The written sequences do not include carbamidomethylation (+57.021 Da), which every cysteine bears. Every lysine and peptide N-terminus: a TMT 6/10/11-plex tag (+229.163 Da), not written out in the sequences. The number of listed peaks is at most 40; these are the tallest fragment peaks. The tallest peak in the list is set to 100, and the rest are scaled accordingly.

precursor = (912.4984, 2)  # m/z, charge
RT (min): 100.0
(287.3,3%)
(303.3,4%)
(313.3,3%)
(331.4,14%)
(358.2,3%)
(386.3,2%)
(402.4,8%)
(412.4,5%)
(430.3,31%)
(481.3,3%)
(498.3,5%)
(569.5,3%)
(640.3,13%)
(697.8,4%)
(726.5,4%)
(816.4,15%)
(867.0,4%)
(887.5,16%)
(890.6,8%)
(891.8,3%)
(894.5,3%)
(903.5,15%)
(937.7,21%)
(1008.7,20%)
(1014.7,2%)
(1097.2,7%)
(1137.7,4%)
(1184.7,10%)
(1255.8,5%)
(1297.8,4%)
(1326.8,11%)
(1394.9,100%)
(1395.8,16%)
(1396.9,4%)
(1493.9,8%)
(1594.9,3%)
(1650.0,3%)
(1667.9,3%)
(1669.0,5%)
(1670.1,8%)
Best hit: TVPCEAPAEAAPLLR
Chance of being right: 0.99
Competing matches: none found
Mods: only the fixed ones
Molecular formula: C77[13C]4H135N20[15N]O24S
Monoisotopic mass: 1822.9814 Da
Mass error: +0.5 ppm
Matched intensity: 83%
Cleavages seen: 10 of 14
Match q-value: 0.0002
Protein match: Small RNA degrading nuclease 5 (PAPYR_9414, A0ABQ8U8G2)
Protein's organism: Paratrimastix pyriformis
Measured neutral mass: 1822.982 Da
Order not fixed by the main ion series: P7-E9, P12-L14
Annotated peaks:
1394.9,y13
430.3,b2
937.7,y9
1008.7,y10
887.5,b6
1395.8,y13+i
903.5,precursor-H2O^2
816.4,b5
331.4,b1
640.3,y6 or y12-H2O^2
1326.8,b11
1184.7,b9
402.4,a2
1493.9,y14
498.3,y4
412.4,b2-H2O
1255.8,b10
1137.7,y11
303.3,a1
1297.8,y12
481.3,y4-NH3
1650.0,b14
569.5,y5

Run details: Sample species: Paratrimastix pyriformis. Experimental condition: material: cells; tmt channels: differential centrifugation subcellular fractions (LOPIT). The sample was digested using trypsin. MS/MS on Orbitrap Fusion, fragmentation by CID. Fragment m/z values are accurate only to about 0.5.